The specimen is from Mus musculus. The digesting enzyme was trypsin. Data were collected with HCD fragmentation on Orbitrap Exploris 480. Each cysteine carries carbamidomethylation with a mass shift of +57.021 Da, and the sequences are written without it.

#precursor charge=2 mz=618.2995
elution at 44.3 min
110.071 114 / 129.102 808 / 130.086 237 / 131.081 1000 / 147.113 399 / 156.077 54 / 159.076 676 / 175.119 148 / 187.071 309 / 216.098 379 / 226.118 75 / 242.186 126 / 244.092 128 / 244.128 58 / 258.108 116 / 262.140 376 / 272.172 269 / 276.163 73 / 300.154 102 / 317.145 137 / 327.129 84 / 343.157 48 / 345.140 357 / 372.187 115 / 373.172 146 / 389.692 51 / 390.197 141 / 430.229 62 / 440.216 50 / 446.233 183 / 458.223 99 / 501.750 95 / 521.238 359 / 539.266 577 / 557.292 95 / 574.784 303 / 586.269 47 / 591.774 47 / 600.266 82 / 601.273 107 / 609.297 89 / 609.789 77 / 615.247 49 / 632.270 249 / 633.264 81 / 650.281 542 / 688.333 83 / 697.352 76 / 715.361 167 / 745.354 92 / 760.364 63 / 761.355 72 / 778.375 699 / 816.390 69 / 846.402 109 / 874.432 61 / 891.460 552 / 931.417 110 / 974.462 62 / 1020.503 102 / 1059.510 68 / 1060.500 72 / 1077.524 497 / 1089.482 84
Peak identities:
mz,ion
147.11,y1 +K
262.14,y2 +D
390.20,y3 +Q
521.24,y4 +M
650.28,y5 +E
778.38,y6 +K
389.69,y6++
891.46,y7 +L
446.23,y7++
1020.50,y8 +E
1077.52,y9 +G
539.27,y9++
574.78,y10++ +A
159.08,b2 +SA
216.10,b3 +G
345.14,b4 +E
458.22,b5 +L
715.36,b7 +KE
846.40,b8 +M
974.46,b9 +Q
1089.48,b10 +D
129.10,y1-H2O
130.09,y1-NH3
244.13,y2-H2O
372.19,y3-H2O
373.17,y3-NH3
632.27,y5-H2O
760.36,y6-H2O
761.36,y6-NH3
874.43,y7-NH3
501.75,y8-H2O++
1059.51,y9-H2O
1060.50,y9-NH3
327.13,b4-H2O
440.22,b5-H2O
697.35,b7-H2O
131.08,a2
317.15,a4
430.23,a5
609.30,p-H2O++
609.79,p-NH3++
187.07,int GE
242.19,int LK
244.09,int QD
258.11,int AGE
300.15,int GEL
Peptide candidates:
#1 SAGELKEMQDK 99%
Mods: none; Error: -1.5 ppm; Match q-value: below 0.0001; Protein match: Structural maintenance of chromosomes protein 2 (Smc2, Q8CG48); Position in protein: 249-259; Organism: Mus musculus